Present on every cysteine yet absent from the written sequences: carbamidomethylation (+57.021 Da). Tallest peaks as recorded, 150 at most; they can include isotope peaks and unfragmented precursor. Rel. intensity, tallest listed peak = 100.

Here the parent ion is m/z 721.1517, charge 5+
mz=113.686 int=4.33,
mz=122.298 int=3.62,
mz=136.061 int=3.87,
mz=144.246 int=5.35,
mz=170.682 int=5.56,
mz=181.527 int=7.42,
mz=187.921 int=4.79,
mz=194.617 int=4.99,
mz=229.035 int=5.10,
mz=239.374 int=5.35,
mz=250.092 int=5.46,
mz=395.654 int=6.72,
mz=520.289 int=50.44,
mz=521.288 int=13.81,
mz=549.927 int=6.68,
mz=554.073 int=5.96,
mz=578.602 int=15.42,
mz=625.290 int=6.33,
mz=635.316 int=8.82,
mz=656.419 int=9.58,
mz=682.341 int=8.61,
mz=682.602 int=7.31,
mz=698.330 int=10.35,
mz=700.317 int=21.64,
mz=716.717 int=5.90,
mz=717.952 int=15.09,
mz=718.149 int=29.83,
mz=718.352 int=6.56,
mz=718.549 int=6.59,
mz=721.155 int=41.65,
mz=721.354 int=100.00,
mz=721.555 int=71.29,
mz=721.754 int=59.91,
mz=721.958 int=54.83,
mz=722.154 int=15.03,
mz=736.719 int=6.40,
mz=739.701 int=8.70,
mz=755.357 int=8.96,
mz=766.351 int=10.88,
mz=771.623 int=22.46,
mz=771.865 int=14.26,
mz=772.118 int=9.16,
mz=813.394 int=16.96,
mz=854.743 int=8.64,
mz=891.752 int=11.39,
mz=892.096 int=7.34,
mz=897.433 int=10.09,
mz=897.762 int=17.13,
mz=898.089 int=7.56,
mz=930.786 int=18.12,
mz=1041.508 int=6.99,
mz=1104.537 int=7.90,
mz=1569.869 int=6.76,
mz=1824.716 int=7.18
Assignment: NREWNIVESEKALVAESHNMKNQQMDPFTR
Probability: 90%
Mods: none | Precursor error: +0.5 ppm | Share of listed intensity explained: 57% | Protein: RNA polymerase-associated protein RTF1 homolog (RTF1, Q92541) | Position in protein: 567-596
Matched peaks:
ion	m/z
y4	520.289
y5 +D	635.316
y6 +M	766.351
y11++	698.330
y12++ +N	755.357
y14+++ +SH	578.602
y19+++	739.701
y23+++	897.433
b5	700.317
b6 +I	813.394
b8 +VE	1041.508
p^5	721.155
y4 isotope	521.288
p^5 isotope	721.354
p^5 2nd isotope	721.555
p^5 3rd isotope	721.754
y23+++ isotope	897.762
y23+++ 2nd isotope	898.089

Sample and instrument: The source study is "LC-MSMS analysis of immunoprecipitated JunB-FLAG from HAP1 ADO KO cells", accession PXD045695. Organism: Homo sapiens. Experimental condition: strain: HAP1; material: cells; genotype: ADO knockout, transfected with JUNB-FLAG plasmid; health: chronic myelogenous leukemia derived cell line; treatment: non-targeting control siRNA; dose: 25 nM siRNA; medium: IMDM; extract: JUNB-FLAG immunoprecipitation (Flag-Trap), Arg-C digest. Fragmentation by HCD; spectra measured on Orbitrap Eclipse.